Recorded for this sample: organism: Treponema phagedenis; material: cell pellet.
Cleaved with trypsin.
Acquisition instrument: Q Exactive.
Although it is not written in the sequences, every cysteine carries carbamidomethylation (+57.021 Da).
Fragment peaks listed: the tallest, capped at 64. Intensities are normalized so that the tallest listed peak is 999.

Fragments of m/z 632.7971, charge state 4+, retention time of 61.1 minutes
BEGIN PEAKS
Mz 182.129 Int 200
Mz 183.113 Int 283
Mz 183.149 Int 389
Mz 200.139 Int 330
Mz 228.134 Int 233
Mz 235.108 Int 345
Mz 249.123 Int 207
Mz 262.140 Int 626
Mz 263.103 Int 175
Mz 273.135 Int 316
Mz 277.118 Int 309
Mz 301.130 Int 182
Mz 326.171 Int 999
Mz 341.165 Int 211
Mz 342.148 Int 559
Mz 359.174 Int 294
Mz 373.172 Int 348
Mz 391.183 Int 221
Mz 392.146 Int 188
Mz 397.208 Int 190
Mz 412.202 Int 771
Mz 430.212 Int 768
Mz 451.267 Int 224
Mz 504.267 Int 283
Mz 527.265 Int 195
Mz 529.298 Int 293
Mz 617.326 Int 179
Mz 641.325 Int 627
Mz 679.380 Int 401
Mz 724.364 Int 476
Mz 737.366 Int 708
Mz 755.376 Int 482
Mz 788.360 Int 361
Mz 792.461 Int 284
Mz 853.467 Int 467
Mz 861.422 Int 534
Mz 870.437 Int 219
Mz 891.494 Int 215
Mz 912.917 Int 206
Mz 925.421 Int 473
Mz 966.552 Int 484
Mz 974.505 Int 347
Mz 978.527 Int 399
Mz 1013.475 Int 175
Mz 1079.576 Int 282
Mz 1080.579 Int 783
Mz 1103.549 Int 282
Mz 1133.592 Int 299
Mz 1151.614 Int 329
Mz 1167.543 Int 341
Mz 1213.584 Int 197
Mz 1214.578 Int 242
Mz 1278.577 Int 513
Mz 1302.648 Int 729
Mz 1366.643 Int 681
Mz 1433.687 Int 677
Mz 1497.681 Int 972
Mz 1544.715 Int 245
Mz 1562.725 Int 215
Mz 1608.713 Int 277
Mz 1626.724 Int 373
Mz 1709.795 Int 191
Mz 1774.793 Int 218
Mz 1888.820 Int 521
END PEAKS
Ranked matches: {"QVMAPLDFEMAQELHM(+15.99)HLEDK": 0.99}
Formula: C109H170N28O35S3
Theoretical neutral mass: 2527.1546 Da
Bond coverage: 16 of 20
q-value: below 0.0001
From protein: Pyridine nucleotide-disulfide oxidoreductase (FUT82_17000, A0A0B7GSM5)
Location: 184-204
Neutral mass: 2527.159 Da
Order not shown by the fragments: Q1-V2, A11-Q12, E13-L14, D20-K21
Interpreted peaks:
- a2, 200.139
- b2, 228.134
- internal DF-CO, 235.108
- internal FE-CO, 249.123
- y2, 262.140
- internal DF, 263.103
- internal FE, 277.118
- internal PLD, 326.171
- b3-H2O, 341.165
- b3-NH3, 342.148
- b3, 359.174
- y3-H2O, 373.172
- y3, 391.183
- internal DFE, 392.146
- internal APLD, 397.208
- b4-H2O, 412.202
- b4, 430.212
- y4, 504.267
- b5, 527.265
- y5, 641.325
- y6-CH4SO, 724.364
- b7-H2O, 737.366
- b7, 755.376
- y6, 788.360
- y7-CH4SO, 861.422
- y7, 925.421
- y8-CH4SO, 974.505
- b9-H2O, 1013.475
- y9-CH4SO, 1103.549
- y9, 1167.543
- y10-NH3, 1278.577
- y11-CH4SO, 1302.648
- y11, 1366.643
- y12-CH4SO, 1433.687
- y12, 1497.681
- y13-CH4SO, 1562.725
- y13-H2O, 1608.713
- y13, 1626.724
- y14-CH4SO, 1709.795
- y15, 1888.820
Probably co-isolated: IATGEIIDYLR (2+, m/z 632.35): y3 451.267, y5 679.380, y6 792.461, y8 978.527, y9 1079.576